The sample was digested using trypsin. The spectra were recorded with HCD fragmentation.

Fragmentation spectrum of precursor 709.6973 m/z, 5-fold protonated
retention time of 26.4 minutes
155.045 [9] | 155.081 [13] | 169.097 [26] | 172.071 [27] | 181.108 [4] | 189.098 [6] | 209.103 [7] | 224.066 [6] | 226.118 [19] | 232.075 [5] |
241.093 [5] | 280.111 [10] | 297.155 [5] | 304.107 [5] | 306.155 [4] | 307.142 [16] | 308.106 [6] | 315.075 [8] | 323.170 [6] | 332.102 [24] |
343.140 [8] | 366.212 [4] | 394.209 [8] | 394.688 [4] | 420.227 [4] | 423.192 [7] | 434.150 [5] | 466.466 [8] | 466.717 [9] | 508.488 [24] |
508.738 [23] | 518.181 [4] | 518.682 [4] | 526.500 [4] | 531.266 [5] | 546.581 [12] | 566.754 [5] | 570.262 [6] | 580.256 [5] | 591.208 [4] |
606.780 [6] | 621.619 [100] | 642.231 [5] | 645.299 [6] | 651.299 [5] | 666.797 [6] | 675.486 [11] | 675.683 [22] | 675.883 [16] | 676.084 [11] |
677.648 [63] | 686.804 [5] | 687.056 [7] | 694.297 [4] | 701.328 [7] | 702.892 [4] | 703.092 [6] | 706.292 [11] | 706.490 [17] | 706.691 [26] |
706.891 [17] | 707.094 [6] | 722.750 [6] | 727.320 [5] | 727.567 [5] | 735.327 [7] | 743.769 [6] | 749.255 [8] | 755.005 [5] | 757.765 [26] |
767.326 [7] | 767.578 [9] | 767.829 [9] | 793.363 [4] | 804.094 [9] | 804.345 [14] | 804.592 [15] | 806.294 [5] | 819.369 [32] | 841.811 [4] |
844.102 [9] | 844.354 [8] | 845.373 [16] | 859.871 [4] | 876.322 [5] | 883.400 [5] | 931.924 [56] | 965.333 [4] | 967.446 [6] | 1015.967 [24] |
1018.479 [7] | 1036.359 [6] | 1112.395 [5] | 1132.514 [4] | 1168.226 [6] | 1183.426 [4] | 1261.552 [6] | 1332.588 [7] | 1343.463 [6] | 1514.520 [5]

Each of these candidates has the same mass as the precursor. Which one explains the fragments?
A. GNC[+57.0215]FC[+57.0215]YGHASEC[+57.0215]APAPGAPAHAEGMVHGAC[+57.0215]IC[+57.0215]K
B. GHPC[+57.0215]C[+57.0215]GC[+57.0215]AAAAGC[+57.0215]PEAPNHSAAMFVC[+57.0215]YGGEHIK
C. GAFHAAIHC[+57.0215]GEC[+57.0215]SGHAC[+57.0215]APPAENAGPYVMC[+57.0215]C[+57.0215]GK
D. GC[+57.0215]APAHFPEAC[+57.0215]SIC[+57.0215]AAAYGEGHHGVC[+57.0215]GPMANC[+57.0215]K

A
Matched b and y ions stand at 30 for A, 0 for B, 1 for C and 1 for D.

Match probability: 0.99
Peaks accounted for:
m/z 307.142: y2
m/z 420.227: y3
m/z 580.256: y4
m/z 651.299: y5
m/z 845.373: y7
m/z 423.192: y7^2
m/z 1132.514: y10
m/z 566.754: y10^2
m/z 1261.552: y11
m/z 1332.588: y12
m/z 666.797: y12^2
m/z 735.327: y13^2
m/z 819.369: y15^2
m/z 546.581: y15^3
m/z 570.262: y16^3
m/z 883.400: y17^2
m/z 931.924: y18^2
m/z 621.619: y18^3
m/z 967.446: y19^2
m/z 645.299: y19^3
m/z 1015.967: y20^2
m/z 677.648: y20^3
m/z 701.328: y21^3
m/z 675.486: y31^5
m/z 172.071: b2
m/z 332.102: b3
m/z 642.231: b11^2
m/z 1514.520: b13
m/z 757.765: b13^2
m/z 806.294: b14^2
m/z 841.811: b15^2
m/z 155.045: b2-NH3
m/z 315.075: b3-NH3
m/z 749.255: b13-NH3^2
m/z 304.107: a3
m/z 706.292: precursor-NH3^5
m/z 155.081: int(PG)
m/z 169.097: int(AP)
m/z 181.108: int(HA-CO)
m/z 209.103: int(HA)
m/z 226.118: int(APG)
m/z 232.075: int(C[+57.0215]A)
m/z 280.111: int(C[+57.0215]F-CO)
m/z 297.155: int(APGA)
m/z 306.155: int(PAH)
m/z 308.106: int(C[+57.0215]F)
m/z 323.170: int(PAPG)
m/z 394.209: int(PAPGA)
m/z 434.150: int(C[+57.0215]IC[+57.0215])
m/z 518.181: int(C[+57.0215]YGH)
m/z 531.266: int(PGAPAH)
m/z 675.683: y31^5 13C
m/z 675.883: y31^5 13C2
m/z 676.084: y31^5 13C3
m/z 706.490: precursor-NH3^5 13C
m/z 706.691: precursor-NH3^5 13C2
m/z 706.891: precursor-NH3^5 13C3